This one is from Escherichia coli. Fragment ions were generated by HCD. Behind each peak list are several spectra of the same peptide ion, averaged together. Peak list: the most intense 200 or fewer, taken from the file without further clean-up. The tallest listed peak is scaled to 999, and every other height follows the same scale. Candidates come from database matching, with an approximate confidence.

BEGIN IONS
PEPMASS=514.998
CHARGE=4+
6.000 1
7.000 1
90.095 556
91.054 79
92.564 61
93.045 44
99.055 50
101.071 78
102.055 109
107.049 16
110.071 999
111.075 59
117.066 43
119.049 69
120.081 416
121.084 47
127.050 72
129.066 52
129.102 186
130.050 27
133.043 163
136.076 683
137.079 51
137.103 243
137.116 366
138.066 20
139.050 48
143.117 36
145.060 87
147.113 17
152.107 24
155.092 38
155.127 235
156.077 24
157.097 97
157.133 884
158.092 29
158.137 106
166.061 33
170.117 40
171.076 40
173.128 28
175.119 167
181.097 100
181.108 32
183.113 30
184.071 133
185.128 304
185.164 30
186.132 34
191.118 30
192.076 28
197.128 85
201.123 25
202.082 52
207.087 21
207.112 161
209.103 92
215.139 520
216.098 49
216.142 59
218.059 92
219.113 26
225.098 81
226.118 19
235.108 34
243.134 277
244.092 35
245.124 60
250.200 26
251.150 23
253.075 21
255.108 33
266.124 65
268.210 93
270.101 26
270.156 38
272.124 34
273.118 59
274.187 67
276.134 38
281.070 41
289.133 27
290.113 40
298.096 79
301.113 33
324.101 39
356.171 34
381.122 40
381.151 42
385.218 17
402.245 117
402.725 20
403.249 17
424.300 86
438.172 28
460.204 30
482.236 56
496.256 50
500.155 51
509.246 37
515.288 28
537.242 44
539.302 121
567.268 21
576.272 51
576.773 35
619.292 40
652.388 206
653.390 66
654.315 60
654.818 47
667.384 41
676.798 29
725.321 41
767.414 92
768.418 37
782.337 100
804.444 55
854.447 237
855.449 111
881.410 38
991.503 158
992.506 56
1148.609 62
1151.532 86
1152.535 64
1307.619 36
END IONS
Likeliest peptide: IEIAYC(cam)GVC(cam)HSDLHQVR [85%]; or IEIAYC(cam)GVC(cam)HSDIHQVR [15%]
Modified residues: carbamidomethylation on C6 and carbamidomethylation on C9 | Chemical formula: C87H137N27O27S2 | Theoretical neutral mass: 2055.9619 Da | Explained intensity: 42% | Bond coverage: 11 of 16 | Order not shown by the fragments: I1-E2, I3-C6, G7-V8
Interpreted peaks (first sequence): y1 175.119, y2 274.187, y3 402.245, y4 539.302, y4++ 270.156, y5 652.388, y6 767.414, y7 854.447, y8 991.503, y8++ 496.256, y9 1151.532, y9++ 576.272, y11 1307.619, y11++ 654.315, b2 243.134, y1-NH3 158.092, y3-NH3 385.218, y9-H2O++ 567.268, y12-H2O++ 725.321, a2 215.139, int YC(cam)G 381.122, int C(cam)HSD 500.155, immonium Q 101.071, immonium E 102.055, immonium H 110.071, immonium C(cam) 133.043, immonium Y 136.076, immonium H isotope 111.075, immonium Y isotope 137.079, a2 isotope 216.142, y3 isotope 403.249, y9++ isotope 576.773, y5 isotope 653.390, y11++ isotope 654.818, y6 isotope 768.418, y7 isotope 855.449, y8 isotope 992.506, y9 isotope 1152.535